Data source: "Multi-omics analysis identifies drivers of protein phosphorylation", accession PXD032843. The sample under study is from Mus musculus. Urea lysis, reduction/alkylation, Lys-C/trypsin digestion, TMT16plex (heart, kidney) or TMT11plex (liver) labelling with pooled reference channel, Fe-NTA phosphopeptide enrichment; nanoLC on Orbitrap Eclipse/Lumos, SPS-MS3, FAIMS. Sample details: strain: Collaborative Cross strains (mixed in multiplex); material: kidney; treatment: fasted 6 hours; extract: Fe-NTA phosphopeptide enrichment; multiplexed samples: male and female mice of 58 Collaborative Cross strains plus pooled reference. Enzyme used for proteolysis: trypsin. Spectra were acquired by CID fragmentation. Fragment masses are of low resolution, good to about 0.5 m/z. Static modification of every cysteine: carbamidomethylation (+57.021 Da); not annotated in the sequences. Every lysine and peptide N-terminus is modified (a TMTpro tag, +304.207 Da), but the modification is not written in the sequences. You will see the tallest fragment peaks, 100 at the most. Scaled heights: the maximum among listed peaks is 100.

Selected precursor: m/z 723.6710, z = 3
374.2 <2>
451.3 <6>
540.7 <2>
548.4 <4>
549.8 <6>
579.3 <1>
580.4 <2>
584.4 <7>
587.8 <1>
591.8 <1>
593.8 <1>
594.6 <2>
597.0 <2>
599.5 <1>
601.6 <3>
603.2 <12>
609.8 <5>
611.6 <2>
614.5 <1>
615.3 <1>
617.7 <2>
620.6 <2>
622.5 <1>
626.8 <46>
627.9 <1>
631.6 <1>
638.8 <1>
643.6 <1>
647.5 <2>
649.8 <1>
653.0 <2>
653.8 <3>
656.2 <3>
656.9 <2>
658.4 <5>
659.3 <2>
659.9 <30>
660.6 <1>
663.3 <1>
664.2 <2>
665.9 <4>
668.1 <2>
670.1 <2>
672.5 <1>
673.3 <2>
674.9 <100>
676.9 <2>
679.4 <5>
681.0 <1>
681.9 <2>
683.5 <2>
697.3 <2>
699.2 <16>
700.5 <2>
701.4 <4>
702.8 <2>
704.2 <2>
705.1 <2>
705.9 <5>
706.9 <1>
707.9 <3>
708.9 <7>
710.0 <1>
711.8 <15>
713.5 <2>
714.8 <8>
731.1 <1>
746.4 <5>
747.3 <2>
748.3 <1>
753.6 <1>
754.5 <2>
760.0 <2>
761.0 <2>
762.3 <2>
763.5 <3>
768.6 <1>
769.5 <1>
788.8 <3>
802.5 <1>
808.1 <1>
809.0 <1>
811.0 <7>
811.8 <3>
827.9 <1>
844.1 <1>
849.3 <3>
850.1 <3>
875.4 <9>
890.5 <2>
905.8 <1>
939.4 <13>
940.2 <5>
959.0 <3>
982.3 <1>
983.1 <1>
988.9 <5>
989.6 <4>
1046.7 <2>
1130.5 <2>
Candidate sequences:
  S[Phospho]PPKS[Phospho]PEEEGAVSS | probable, 90%
Mods: phosphorylation on S1 and phosphorylation on S5
Formula: C74[13C]14H145N17[15N]4O37P2
Calculated monoisotopic mass: 2167.9937 Da
Error: -1.1 ppm
Cleavages seen: 5 of 13
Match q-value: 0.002
Protein: Serine/arginine-rich splicing factor 2 (Srsf2, Q62093)
Residues: 208-221
Observed mass: 2167.991 Da
Residues the ladder does not order: S1-E7, G10-A11
Annotation:
b_5-H3PO4++ 584.4
b_7++ 746.4
b_8++ 811.0
b_9++ 875.4
b_11-H3PO4++ 890.5
b_11++ 939.4
b_12++ 988.9